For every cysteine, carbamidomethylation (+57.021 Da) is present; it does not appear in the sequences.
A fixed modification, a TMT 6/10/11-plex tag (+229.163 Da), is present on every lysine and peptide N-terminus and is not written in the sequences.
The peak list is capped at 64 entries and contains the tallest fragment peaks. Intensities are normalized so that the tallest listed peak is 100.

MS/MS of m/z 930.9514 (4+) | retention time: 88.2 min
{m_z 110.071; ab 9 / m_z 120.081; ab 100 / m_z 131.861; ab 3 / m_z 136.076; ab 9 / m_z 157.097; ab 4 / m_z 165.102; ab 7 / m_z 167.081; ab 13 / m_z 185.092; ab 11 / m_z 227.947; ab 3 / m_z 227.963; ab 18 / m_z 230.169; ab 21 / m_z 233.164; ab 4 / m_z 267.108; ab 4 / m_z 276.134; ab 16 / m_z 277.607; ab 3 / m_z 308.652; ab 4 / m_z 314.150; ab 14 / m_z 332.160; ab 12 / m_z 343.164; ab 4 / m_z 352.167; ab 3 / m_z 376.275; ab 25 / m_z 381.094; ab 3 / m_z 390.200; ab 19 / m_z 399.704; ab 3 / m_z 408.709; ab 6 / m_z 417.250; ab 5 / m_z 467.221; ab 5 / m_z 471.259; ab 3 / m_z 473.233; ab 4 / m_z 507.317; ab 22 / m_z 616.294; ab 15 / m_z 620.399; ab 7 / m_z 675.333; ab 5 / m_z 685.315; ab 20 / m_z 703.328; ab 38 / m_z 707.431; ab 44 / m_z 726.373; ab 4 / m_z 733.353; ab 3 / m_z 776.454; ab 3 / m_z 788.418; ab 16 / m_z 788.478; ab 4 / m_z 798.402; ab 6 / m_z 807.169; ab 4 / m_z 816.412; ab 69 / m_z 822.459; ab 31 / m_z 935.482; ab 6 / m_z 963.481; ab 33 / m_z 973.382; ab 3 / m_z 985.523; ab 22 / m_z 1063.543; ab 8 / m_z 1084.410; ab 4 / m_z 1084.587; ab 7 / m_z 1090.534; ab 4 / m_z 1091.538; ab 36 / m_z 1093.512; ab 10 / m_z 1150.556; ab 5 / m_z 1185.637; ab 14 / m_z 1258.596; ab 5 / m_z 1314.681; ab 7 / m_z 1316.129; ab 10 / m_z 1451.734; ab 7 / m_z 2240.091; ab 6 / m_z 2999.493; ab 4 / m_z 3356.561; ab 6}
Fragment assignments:
  110.071 immonium H
  120.081 immonium F
  136.076 immonium Y
  157.097 internal-PS-CO
  167.081 internal-PS-H2O
  185.092 internal-PS
  230.169 tag ion
  267.108 internal-HE
  276.134 internal-FQ
  314.150 internal-PSF-H2O
  332.160 internal-PSF
  376.275 y1
  390.200 b1
  467.221 internal-HETV
  507.317 y2
  616.294 b3
  620.399 y3
  675.333 a4
  685.315 b4-H2O
  703.328 b4
  707.431 y4
  726.373 y10²⁺
  788.418 a5
  798.402 b5-H2O
  816.412 b5
  822.459 y5
  935.482 a6
  963.481 b6
  985.523 y6
  1063.543 a7
  1084.587 y7
  1091.538 b7
  1093.512 y17²⁺
  1185.637 y8
  1258.596 b9-NH3
  1314.681 y9
  1451.734 y10
Top hit: CPESLFQPSFLGMESCGIHETVYN[Deamidated]SIMK, confident, 99%
Precursor mass error: +0.4 ppm
Explained intensity: 84%
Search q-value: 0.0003
Neutral mass: 3719.776 Da
Residues the ladder does not order: P2-E3, P8-L11, G12-I18

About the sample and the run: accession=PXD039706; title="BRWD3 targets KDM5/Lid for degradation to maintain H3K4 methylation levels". The origin of the sample is Drosophila melanogaster. Sample details: material: embryos; time: 18-24 h after egg laying; extract: anti-HA immunoprecipitation; mixed conditions: BRWD3-HA IP and Oregon-R control IP, 3 replicates each. The proteins had been digested by trypsin. Mass spectrometer: Orbitrap Fusion. Fragmentation method: HCD.